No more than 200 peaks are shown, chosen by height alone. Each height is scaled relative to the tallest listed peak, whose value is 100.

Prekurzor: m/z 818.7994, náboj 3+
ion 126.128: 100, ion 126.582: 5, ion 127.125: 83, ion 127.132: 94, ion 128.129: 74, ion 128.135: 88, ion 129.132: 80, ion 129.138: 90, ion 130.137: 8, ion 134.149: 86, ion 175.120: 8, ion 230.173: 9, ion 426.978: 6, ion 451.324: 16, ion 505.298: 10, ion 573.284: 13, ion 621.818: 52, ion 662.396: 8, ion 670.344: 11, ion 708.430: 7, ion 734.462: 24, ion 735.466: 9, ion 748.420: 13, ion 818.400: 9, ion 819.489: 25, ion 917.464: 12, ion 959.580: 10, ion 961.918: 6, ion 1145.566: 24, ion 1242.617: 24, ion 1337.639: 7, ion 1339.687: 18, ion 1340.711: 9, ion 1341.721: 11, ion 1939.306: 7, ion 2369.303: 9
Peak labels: 451.324 = y1 +K(+304.21) | 734.462 = y3 +PW | 959.580 = y5 +PQ | 505.298 = b2 +(+304.21)-AE | 662.396 = b7(2+) | 748.420 = b9(2+) +GD | 126.128 = reporter | 127.125 = reporter | 127.132 = reporter | 128.129 = reporter | 128.135 = reporter | 129.132 = reporter | 129.138 = reporter | 130.137 = reporter | 134.149 = reporter | 735.466 = y3 isotope
Top hit: (+304.21)-AEVTEGK(+304.21)GDPQPWK(+304.21)
Confidence: 0.90
Alternatives: none
Mods: a TMTpro tag on the N-terminus, a TMTpro tag on K7 and a TMTpro tag on K14
Chemical formula: C92[13C]21H179N21[15N]6O32
Calculated monoisotopic mass: 2453.3736 Da
Mass error: +1.1 ppm
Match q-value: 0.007
Organism: Mus musculus
Observed mass: 2453.376 Da
Stretches of unproven order: A1-E2, V3-K7, G8-D9, P10-Q11, P12-W13

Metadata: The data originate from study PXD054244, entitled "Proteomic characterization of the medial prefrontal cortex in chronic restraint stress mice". organism=Mus musculus. Experimental condition: material: medial prefrontal cortex. Protease: trypsin. These spectra were measured on Orbitrap Fusion Lumos.